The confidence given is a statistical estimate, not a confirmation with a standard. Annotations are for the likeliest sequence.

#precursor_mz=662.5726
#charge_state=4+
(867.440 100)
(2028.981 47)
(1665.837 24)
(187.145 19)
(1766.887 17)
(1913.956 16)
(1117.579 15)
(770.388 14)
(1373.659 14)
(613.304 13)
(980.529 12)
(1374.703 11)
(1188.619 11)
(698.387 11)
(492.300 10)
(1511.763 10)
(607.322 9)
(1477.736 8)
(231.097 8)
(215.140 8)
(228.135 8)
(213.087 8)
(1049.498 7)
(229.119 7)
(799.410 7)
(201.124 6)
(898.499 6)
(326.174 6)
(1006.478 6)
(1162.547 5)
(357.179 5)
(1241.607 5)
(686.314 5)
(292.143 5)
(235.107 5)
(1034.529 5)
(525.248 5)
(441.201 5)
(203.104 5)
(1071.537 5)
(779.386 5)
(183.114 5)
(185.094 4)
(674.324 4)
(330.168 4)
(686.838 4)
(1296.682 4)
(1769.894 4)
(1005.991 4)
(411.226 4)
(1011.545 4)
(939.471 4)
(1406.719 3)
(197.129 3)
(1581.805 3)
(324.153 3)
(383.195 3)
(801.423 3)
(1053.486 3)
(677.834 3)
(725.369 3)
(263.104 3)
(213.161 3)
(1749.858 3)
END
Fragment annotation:
  492.300 y(4)+
  607.322 y(5)+
  770.388 y(6)+
  867.440 y(7)+
  980.529 y(8)+
  1117.579 y(9)+
  1188.619 y(10)+
  1374.703 y(11)+
  1511.763 y(12)+
  228.135 b(2)+
  357.179 b(3)+
  939.471 b(16)++
  1665.837 y(14)-H2O+
  187.145 internal TI-CO
  197.129 internal TI-H2O
  201.124 internal VE-CO
  203.104 internal ET-CO
  213.087 internal ET-H2O
  215.140 internal TI
  229.119 internal VE
  231.097 internal ET
  235.107 internal DF-CO
  263.104 internal DF
  330.168 internal VET
Likeliest peptide: (+57.02)-AVETIDFMTAHWAHLPYDFLGR
Certainty: 70%

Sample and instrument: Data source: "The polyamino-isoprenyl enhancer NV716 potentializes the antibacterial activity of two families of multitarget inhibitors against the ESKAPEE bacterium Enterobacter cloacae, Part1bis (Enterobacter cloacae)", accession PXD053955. The sample was sourced from Enterobacter cloacae. Digestion protease: trypsin. The mass spectrometer was Q Exactive Plus. Multiply charged fragments may be listed at their singly charged m/z, since the data were charge-deconvoluted.